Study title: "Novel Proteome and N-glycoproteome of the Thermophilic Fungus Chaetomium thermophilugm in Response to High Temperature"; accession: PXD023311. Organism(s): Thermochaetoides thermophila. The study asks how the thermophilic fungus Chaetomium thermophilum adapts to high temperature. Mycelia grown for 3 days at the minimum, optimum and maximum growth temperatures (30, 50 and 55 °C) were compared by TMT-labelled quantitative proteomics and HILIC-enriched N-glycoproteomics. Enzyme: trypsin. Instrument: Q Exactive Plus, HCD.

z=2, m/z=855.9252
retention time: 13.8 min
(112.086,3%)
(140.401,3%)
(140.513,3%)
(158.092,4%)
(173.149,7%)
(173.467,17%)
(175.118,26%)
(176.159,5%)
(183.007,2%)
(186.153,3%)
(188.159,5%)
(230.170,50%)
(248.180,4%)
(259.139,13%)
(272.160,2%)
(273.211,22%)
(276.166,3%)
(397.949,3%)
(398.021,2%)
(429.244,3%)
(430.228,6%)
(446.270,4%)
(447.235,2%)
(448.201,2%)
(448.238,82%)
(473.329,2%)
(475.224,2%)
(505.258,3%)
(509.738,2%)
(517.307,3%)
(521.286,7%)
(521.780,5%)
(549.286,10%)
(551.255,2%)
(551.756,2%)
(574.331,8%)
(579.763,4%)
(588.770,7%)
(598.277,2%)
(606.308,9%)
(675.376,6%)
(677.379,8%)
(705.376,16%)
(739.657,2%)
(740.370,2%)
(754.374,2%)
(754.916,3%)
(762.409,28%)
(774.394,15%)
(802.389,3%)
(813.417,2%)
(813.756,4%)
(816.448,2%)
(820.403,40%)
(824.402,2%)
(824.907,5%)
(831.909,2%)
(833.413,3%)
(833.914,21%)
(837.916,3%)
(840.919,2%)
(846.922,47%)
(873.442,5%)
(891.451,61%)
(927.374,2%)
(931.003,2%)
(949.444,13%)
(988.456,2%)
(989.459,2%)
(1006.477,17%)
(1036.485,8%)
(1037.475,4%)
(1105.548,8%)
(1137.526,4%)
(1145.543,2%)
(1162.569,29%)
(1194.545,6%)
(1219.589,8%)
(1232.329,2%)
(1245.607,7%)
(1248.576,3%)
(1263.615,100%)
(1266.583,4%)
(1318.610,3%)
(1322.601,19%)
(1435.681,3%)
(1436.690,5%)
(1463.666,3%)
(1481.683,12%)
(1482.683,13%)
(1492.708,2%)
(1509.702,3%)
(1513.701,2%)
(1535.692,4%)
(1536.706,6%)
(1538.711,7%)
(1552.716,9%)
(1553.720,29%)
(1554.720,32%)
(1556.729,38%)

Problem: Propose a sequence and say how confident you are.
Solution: [+229.1629]-W[+31.9898]TGVDESTGAGITR
P(correct): 90%
Competing matches: none in contention

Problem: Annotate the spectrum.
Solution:
mz,ion
112.09,R-NH3 immonium
158.09,y1-NH3+
175.12,y1+
230.17,tag ion
259.14,y2-NH3+
272.16,internal-GIT
276.17,y2+
429.24,y4-NH3+
446.27,y4+
448.24,b1+
517.31,y5+
521.29,a2+
549.29,b2+
574.33,y6+
606.31,b3+
675.38,y7+
677.38,a4+
705.38,b4+
762.41,y8+
802.39,b5-H2O+
820.40,b5+
846.92,precursor-H2O++
873.44,y9-H2O+
891.45,y9+
949.44,b6+
989.46,y10-NH3+
1006.48,y10+
1036.49,b7+
1105.55,y11+
1137.53,b8+
1145.54,y12-NH3+
1162.57,y12+
1194.55,b9+
1245.61,y13-H2O+
1263.62,y13+
1322.60,b11+
1435.68,b12+
1436.69,b12+ iso1

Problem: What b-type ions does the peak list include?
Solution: b1, b2, b3, b4, b5, b6, b7, b8, b9, b11 and b12.

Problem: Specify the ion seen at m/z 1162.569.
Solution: The peak at m/z 1162.569 is assigned to y12+, which represents the last 12 residues (GVDESTGAGITR), charge 1+.

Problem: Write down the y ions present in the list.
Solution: y1, y2, y4, y5, y6, y7, y8, y9, y10, y11, y12 and y13.

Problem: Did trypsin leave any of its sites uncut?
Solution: It has none.